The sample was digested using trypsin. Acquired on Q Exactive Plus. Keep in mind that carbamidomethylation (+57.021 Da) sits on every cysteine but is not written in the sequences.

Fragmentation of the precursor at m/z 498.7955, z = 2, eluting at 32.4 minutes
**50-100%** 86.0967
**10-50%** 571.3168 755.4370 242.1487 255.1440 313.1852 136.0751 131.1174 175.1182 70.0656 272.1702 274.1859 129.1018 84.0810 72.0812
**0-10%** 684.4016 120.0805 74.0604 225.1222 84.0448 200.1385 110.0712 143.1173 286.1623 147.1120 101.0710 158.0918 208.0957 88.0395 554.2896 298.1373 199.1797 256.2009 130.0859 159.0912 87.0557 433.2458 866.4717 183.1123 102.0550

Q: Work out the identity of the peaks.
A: 70.0656 [imm. P]; 72.0812 [imm. V]; 84.0448 [imm. E-H2O]; 86.0967 [imm. L/I]; 101.0710 [imm. Q]; 102.0550 [imm. E]; 158.0918 [y1-NH3]; 175.1182 [y1]; 225.1222 [b2-NH3]; 242.1487 [b2]; 274.1859 [y2]; 286.1623 [y5(2+)]; 298.1373 [int PAE]; 313.1852 [b3]; 433.2458 [y8-H2O(2+)]; 554.2896 [y5-NH3]; 571.3168 [y5]; 684.4016 [y6]; 755.4370 [y7]; 866.4717 [y8-NH3]

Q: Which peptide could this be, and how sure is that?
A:
* LQALPAEVR (prob. 99%)

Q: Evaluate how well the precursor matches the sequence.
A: The calculated value is m/z 498.7955, and the resulting error is +0.1 ppm.

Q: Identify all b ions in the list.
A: b2 and b3.

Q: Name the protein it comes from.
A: Delta-1-pyrroline-5-carboxylate synthase (P5CS, B7GBH2), residues 329 to 337.